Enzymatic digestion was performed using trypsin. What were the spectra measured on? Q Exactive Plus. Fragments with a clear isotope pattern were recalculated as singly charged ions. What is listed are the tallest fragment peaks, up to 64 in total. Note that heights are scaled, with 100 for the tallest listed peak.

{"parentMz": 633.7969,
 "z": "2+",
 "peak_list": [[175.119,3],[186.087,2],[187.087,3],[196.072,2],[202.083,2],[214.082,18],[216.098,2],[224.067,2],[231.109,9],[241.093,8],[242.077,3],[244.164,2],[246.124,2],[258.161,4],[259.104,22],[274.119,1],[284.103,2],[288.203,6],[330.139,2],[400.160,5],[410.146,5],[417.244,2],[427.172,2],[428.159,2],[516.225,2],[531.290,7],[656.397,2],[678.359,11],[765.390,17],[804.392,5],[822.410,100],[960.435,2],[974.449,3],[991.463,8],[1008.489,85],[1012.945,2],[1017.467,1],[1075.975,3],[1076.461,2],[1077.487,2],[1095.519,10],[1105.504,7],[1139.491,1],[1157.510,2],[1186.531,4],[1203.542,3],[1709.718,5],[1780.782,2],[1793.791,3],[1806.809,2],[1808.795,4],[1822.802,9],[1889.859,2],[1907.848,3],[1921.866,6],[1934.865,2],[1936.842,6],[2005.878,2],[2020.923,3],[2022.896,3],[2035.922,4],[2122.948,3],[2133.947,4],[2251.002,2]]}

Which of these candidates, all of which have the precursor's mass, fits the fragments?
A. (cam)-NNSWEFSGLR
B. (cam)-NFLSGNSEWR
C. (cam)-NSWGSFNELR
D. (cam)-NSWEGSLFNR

C, i.e. (cam)-NSWGSFNELR.

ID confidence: fairly high
Ions assigned:
- y_7, 822.410
- y_8, 1008.489
- b_2, 259.104
- y_6, 765.390
- y_5, 678.359
- y_9, 1095.519
- a_2, 231.109
- b_2-H2O, 241.093
- y_8-NH3, 991.463
- y_4, 531.290
- y_2, 288.203
- y_7-H2O, 804.392
- y_1, 175.119
- b_2-NH3, 242.077
- b_3-H2O, 427.172
- internal-SW-CO, 246.124
- b_3-NH3, 428.159
- y_3, 417.244
- internal-SW, 274.119